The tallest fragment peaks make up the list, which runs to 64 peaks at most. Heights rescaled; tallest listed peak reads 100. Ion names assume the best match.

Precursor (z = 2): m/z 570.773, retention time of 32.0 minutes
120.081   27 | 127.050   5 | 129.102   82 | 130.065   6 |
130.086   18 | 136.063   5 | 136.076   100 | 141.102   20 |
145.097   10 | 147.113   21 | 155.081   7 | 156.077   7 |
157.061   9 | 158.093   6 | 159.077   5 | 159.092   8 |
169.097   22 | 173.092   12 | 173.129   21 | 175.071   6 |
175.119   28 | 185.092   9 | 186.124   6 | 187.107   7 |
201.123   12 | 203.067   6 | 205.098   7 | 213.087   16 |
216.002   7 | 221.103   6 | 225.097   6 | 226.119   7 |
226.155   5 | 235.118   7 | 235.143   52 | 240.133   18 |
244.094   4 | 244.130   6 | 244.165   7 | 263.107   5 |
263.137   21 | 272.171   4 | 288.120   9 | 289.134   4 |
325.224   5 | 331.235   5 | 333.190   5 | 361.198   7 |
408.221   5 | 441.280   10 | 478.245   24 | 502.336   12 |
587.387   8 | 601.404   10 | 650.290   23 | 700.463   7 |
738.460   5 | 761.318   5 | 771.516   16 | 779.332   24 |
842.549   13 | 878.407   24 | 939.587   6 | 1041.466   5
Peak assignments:
175.119	y1 +R
478.245	y4 +ATM
650.290	y6 +GD
779.332	y7 +E
878.407	y8 +V
1041.466	y9 +Y
263.137	b2 +VY
158.093	y1-17
289.134	y2-17
761.318	y7-18
235.143	a2
244.094	internal-GDA
288.120	internal-DAT
136.076	imm. Y
Rank 1: VYVEGDATMR 0.99
Modifications: none
Calculated monoisotopic mass: 1139.5281 Da
Explained intensity: 38%
Bond coverage: 6 of 9
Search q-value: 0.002

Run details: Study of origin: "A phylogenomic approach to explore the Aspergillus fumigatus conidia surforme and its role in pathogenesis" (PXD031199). Trypsin shaving of 1e9 conidia for 5 min at 37 C, filtered, acidified, dried; nanoLC (C18, 90 min gradient) on Q Exactive HF, Top15 DDA, positive mode. Sample conditions: material: conidial surface peptides (trypsin shaving); medium: potato dextrose agar. Digested with trypsin. Spectra were acquired on Q Exactive HF.